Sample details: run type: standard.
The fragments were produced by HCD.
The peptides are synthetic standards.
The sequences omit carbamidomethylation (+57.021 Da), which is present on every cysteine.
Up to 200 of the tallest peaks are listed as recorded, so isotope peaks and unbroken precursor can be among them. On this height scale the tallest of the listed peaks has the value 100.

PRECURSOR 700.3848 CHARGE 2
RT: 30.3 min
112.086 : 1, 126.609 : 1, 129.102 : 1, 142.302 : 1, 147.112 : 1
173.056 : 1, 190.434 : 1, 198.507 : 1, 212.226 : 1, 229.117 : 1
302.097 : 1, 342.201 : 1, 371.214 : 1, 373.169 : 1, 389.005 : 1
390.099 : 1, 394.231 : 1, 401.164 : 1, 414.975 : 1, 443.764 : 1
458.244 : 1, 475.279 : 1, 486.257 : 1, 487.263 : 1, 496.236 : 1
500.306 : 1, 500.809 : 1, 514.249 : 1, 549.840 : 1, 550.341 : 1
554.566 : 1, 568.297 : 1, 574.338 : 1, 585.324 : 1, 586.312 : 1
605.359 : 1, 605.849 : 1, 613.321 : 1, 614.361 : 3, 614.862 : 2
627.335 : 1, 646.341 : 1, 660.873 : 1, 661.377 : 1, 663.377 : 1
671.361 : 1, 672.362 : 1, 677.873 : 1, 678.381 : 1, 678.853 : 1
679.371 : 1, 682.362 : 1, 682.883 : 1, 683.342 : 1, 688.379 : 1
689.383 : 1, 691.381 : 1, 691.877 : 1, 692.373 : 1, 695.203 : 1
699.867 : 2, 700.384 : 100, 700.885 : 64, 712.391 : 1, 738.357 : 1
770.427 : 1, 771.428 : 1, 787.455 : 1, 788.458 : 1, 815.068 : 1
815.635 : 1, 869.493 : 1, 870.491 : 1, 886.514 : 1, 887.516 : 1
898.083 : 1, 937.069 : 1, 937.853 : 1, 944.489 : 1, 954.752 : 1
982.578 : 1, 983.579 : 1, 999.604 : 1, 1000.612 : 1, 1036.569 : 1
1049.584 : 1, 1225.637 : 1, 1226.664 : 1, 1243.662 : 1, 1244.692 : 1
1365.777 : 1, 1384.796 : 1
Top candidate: GDEVLVVNVSGRR
Confidence in the match: 99%
PTMs: none
Elemental formula: C58H102N20O20
Theoretical neutral mass: 1398.7579 Da
Precursor mass error: -2.1 ppm
Backbone bonds with an ion: 9 of 12
Observed mass: 1398.755 Da
Order not shown by the fragments: G1-D2, S10-R12
Fragment annotation:
475.279	y4
574.338	y5
688.379	y6
787.455	y7
394.231	y7^2
886.514	y8
443.764	y8^2
999.604	y9
500.306	y9^2
549.840	y10^2
614.361	y11^2
173.056	b2
302.097	b3
401.164	b4
514.249	b5
613.321	b6
712.391	b7
1225.637	b12
371.214	y3-NH3
458.244	y4-NH3
671.361	y6-NH3
770.427	y7-NH3
869.493	y8-NH3
982.578	y9-NH3
605.359	y11-H2O^2
605.849	y11-NH3^2
496.236	b5-H2O
373.169	a4
486.257	a5
585.324	a6
691.381	p-H2O^2
691.877	p-NH3^2
700.384	p^2
229.117	int EV
342.201	int EVL
112.086	imm. R-NH3
487.263	a5 13C
500.809	y9^2 13C
550.341	y10^2 13C
614.862	y11^2 13C
672.362	y6-NH3 13C
689.383	y6 13C
692.373	p-NH3^2 13C
700.885	p^2 13C
771.428	y7-NH3 13C
788.458	y7 13C
870.491	y8-NH3 13C
887.516	y8 13C
983.579	y9-NH3 13C
1000.612	y9 13C